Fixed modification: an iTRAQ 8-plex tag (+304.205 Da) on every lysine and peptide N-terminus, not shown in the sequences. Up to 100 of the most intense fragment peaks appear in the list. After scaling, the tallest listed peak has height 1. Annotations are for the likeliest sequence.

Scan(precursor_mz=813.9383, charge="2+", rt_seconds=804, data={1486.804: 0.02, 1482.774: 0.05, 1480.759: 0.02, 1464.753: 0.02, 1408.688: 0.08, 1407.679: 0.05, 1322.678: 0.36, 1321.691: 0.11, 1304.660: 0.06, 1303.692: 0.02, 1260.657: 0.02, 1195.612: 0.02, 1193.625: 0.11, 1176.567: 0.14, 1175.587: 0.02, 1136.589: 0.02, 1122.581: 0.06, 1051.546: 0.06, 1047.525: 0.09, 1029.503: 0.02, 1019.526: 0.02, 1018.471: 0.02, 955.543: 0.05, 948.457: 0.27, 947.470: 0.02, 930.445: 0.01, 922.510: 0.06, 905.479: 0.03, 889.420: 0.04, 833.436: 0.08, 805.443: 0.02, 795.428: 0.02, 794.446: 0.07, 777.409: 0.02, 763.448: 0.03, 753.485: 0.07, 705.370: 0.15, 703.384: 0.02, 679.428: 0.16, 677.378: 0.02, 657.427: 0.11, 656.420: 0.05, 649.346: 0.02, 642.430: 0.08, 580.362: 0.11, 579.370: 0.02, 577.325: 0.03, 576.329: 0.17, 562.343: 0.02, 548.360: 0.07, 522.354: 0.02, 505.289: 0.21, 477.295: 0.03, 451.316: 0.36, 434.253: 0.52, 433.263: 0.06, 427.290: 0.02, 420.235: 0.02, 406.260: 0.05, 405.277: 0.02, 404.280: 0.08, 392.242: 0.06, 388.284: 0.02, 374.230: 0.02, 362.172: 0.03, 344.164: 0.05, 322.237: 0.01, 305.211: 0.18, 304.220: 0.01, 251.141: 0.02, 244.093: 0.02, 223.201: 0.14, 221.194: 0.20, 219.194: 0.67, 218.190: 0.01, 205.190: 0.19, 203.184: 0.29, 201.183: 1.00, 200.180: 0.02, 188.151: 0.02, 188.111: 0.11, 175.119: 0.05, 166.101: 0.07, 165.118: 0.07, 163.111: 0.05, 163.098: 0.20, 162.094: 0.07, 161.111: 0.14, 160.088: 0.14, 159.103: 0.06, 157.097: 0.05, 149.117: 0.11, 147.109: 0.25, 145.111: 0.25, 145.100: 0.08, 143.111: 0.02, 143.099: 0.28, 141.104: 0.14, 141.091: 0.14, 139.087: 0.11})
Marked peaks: 451.316 is y1; 580.362 is y2; 679.428 is y3; 794.446 is y4; 922.510 is y5; 1051.546 is y6; 1122.581 is y7; 1193.625 is y8; 434.253 is b1; 505.289 is b2; 576.329 is b3; 705.370 is b4; 833.436 is b5; 948.457 is b6; 1047.525 is b7; 1176.567 is b8; 562.343 is y2-18; 905.479 is y5-17; 930.445 is b6-18; 1029.503 is b7-18; 406.260 is a1; 477.295 is a2; 677.378 is a4; 1019.526 is a7; 305.211 is whole tag
Best match: EAAEQDVEK
Chance of being right: 0.99
Modifications: only the fixed ones | Calculated monoisotopic mass: 1625.8722 Da | Explained intensity: 30% | Bond coverage: 8 of 8 | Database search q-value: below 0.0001 | Observed mass: 1625.862 Da

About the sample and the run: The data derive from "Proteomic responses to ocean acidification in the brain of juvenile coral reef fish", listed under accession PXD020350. Source organism: Acanthochromis polyacanthus. Sample conditions: material: whole brain; time: juvenile, 5 weeks old; extract: protein, tryptic peptides, SCX fractionated; mixed channels: control and elevated CO2 (short-term, long-term, inter-generational) for sensitive and tolerant parental phenotypes. Protease: trypsin. Acquisition was done on Q Exactive HF.